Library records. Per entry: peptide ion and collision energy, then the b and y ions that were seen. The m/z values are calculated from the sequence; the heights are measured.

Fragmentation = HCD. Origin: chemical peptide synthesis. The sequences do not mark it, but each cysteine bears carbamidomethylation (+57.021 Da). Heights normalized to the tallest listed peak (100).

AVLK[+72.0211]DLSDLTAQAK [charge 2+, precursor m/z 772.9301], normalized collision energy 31
147.113,99 (y1+)
171.113,100 (b2+)
218.150,72 (y2+)
284.197,51 (b3+)
346.208,22 (y3+)
484.313,7 (b4+)
518.293,28 (y5+)
600.330,44 (b11++)
631.377,51 (y6+)
737.412,2 (y13++)
746.404,29 (y7+)
833.436,28 (y8+)
914.483,12 (b8+)
1061.547,94 (y10+)
1261.663,38 (y11+)

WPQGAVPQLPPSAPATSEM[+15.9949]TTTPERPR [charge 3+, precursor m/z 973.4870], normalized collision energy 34
175.119,53 (y1+)
272.172,12 (y2+)
412.198,12 (b3+)
540.257,15 (b5+)
639.325,41 (b6+)
864.436,13 (b8+)
971.470,74 (y18++)
1140.568,100 (y21++)
1254.132,19 (y24++)

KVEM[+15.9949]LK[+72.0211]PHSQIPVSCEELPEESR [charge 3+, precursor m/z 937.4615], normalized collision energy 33
175.119,51 (y1+)
228.171,8 (b2+)
262.151,25 (y2+)
357.213,9 (b3+)
391.194,4 (y3+)
504.249,21 (b4+)
520.236,4 (y4+)
526.284,28 (b8++)
569.800,34 (b9++)
617.289,85 (y5+)
617.333,4 (b5+)
633.829,100 (b10++)
690.371,62 (b11++)
730.373,32 (y6+)
738.898,5 (b12++)
788.432,9 (b13++)
817.449,45 (b6+)
859.416,26 (y7+)
914.502,3 (b7+)
988.458,25 (y8+)
1051.560,9 (b8+)
1138.593,7 (b9+)
1266.651,11 (b10+)
1379.735,29 (b11+)

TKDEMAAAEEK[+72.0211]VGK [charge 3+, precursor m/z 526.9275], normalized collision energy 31
147.113,58 (y1+)
152.105,1 (y3++)
173.092,36 (b3++)
204.134,84 (y2+)
230.150,12 (b2+)
252.163,2 (y4++)
303.134,4 (b5++)
303.203,72 (y3+)
316.684,1 (y5++)
338.652,8 (b6++)
345.177,15 (b3+)
374.171,14 (b7++)
381.206,16 (y6++)
409.689,5 (b8++)
416.724,10 (y7++)
452.243,9 (y8++)
474.211,24 (b9++)
474.219,24 (b4+)
487.761,3 (y9++)
503.319,51 (y4+)
605.260,21 (b5+)
632.361,89 (y5+)
638.790,2 (b11++)
676.297,57 (b6+)
688.324,1 (b12++)
739.364,2 (y13++)
747.334,52 (b7+)
761.404,100 (y6+)
818.371,18 (b8+)
832.441,65 (y7+)
903.478,26 (y8+)
947.414,7 (b9+)
974.515,6 (y9+)
1076.456,6 (b10+)

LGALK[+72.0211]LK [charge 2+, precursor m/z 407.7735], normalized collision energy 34
147.113,65 (y1+)
171.113,5 (b2+)
242.150,79 (b3+)
260.197,36 (y2+)
355.234,23 (b4+)
460.313,92 (y3+)
555.350,6 (b5+)
573.397,100 (y4+)
701.456,29 (y6+)

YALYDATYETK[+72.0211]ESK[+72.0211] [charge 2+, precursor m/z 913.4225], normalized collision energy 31
219.134,1 (y1+)
235.108,100 (b2+)
348.192,39 (b3+)
511.255,2 (b4+)
626.282,3 (b5+)
658.299,1 (y10++)
696.322,1 (b11++)
697.319,1 (b6+)
736.372,1 (y5+)
760.843,1 (b12++)
796.372,2 (y12++)
865.415,24 (y6+)
961.430,1 (b8+)
1028.478,21 (y7+)
1129.526,20 (y8+)
1200.563,18 (y9+)
1315.590,40 (y10+)
1391.637,1 (b11+)
1478.653,23 (y11+)
1591.737,5 (y12+)
1662.775,1 (y13+)

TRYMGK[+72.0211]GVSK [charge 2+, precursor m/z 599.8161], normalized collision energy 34
147.113,36 (y1+)
234.145,100 (y2+)
258.156,8 (b2+)
333.213,8 (y3+)
390.235,18 (y4+)
405.202,8 (b6++)
421.219,4 (b3+)
433.713,15 (b7++)
483.247,2 (b8++)
526.763,5 (b9++)
549.292,3 (y9++)
552.260,14 (b4+)
590.351,4 (y5+)
609.281,10 (b5+)
647.372,12 (y6+)
778.413,8 (y7+)
809.397,35 (b6+)
866.419,92 (b7+)
941.476,19 (y8+)
965.487,75 (b8+)
1052.519,34 (b9+)

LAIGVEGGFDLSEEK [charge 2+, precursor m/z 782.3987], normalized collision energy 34
147.113,16 (y1+)
185.128,70 (b2+)
276.155,20 (y2+)
298.213,5 (b3+)
355.234,22 (b4+)
405.198,10 (y3+)
454.302,3 (b5+)
492.230,40 (y4+)
605.314,36 (y5+)
720.341,24 (y6+)
867.409,12 (y7+)
924.431,24 (y8+)
981.452,99 (y9+)
1110.495,92 (y10+)
1209.563,20 (y11+)
1266.585,100 (y12+)
1379.669,15 (y13+)

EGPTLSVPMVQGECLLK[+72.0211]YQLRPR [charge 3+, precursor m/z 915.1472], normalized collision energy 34
175.119,91 (y1+)
187.071,19 (b2+)
272.172,100 (y2+)
385.172,20 (b4+)
498.256,16 (b5+)
832.479,17 (y6+)

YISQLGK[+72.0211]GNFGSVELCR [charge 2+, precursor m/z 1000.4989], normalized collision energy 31
175.119,70 (y1+)
277.155,100 (b2+)
335.150,1 (y2+)
492.245,27 (b4+)
517.269,5 (b9++)
605.329,25 (b5+)
619.314,3 (b11++)
676.345,3 (y5+)
698.338,15 (y12++)
754.880,6 (y13++)
820.398,24 (y7+)
862.467,19 (b7+)
913.443,4 (b16++)
919.488,8 (b8+)
1033.531,3 (b9+)
1138.531,15 (y10+)
1338.647,21 (y11+)
1395.669,33 (y12+)
1423.722,8 (b13+)
1508.753,4 (y13+)
1825.879,5 (b16+)

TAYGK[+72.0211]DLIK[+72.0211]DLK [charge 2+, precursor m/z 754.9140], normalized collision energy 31
147.113,100 (y1+)
173.092,58 (b2+)
260.197,35 (y2+)
336.155,5 (b3+)
375.224,65 (y3+)
393.177,9 (b4+)
558.829,27 (y8++)
575.340,68 (y4+)
625.319,9 (b10++)
668.872,22 (y10++)
688.424,33 (y5+)
708.320,1 (b6+)
801.508,27 (y6+)
916.535,76 (y7+)
1116.651,10 (y8+)
1173.672,94 (y9+)
1336.736,25 (y10+)

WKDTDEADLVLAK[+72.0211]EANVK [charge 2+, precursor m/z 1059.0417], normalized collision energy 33
147.113,100 (y1+)
360.224,41 (y3+)
430.208,53 (b3+)
431.261,82 (y4+)
760.420,60 (y6+)
831.457,66 (y7+)
944.541,98 (y8+)
1043.609,43 (y9+)
1074.474,43 (b9+)
1173.542,50 (b10+)

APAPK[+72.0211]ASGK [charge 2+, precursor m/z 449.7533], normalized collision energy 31
147.113,8 (y1+)
169.097,89 (b2+)
204.134,3 (y2+)
240.134,26 (b3+)
281.663,1 (y5++)
291.166,6 (y3+)
304.674,1 (b6++)
330.190,42 (y6++)
348.190,1 (b7++)
362.203,11 (y4+)
365.708,11 (y7++)
414.235,90 (y8++)
537.303,3 (b5+)
562.320,8 (y5+)
608.340,1 (b6+)
659.372,100 (y6+)
695.372,1 (b7+)
730.409,48 (y7+)
752.394,1 (b8+)
827.462,7 (y8+)